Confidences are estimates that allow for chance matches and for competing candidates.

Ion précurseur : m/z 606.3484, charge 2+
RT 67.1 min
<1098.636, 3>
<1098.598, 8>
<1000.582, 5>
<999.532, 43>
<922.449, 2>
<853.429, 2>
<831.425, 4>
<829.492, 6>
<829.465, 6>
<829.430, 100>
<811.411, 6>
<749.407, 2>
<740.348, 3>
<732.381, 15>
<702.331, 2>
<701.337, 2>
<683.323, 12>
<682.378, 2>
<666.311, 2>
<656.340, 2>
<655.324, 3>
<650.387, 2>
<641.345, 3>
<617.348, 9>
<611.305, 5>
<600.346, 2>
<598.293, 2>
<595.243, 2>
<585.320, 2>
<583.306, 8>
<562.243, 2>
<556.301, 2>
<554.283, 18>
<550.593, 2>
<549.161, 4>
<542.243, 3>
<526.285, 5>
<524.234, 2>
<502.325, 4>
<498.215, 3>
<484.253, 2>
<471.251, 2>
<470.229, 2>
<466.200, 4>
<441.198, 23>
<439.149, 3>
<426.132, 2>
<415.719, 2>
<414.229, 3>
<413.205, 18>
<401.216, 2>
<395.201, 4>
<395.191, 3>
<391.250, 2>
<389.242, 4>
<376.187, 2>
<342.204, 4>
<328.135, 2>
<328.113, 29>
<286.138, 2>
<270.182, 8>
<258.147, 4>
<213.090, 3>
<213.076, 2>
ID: LVGIPDDIIEK
Confidence: 0.50
Lower-ranked matches: IVGIPDDIIEK (confidence 0.50)
Leucine and isoleucine cannot be told apart here.
Observed mass: 1210.682 Da
Matched peaks for the leading candidate: {"829.430": "y_7", "999.532": "y_9", "328.113": "PDD internal", "441.198": "IPDD internal", "554.283": "PDDII internal", "732.381": "y_6", "683.323": "PDDIIE internal", "617.348": "y_5", "270.182": "b_3", "1098.598": "y_10", "811.411": "y_7-H2O", "258.147": "y_2-H2O", "502.325": "y_4", "389.242": "y_3", "342.204": "DII internal"}

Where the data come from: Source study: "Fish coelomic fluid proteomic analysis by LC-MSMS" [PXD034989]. The proteins underwent trypsin digestion. The measurements were made on timsTOF Pro.